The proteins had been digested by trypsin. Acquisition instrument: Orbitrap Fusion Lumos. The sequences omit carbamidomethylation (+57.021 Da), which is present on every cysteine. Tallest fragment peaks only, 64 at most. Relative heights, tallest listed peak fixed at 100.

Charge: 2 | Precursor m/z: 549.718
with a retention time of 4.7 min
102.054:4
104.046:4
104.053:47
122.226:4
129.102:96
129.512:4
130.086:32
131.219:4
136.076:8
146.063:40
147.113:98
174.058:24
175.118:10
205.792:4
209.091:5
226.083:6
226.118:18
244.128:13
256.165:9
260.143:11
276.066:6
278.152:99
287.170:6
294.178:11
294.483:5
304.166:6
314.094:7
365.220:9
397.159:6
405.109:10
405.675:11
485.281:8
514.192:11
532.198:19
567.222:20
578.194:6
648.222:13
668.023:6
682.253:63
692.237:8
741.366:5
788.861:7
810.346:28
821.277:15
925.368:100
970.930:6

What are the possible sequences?
[Acetyl]-MDKDCEMK
Confidence: 0.99

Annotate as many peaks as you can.
  147.113 y1
  278.152 y2
  567.222 y4
  682.253 y5
  810.346 y6
  405.675 y6(2+)
  925.368 y7
  174.058 b1
  532.198 b4
  692.237 b5
  821.277 b6
  129.102 y1-18
  130.086 y1-17
  260.143 y2-18
  397.159 y6-17(2+)
  514.192 b4-18
  146.063 a1
  244.128 int DK
  276.066 int DC
  102.054 immonium E
  104.053 immonium M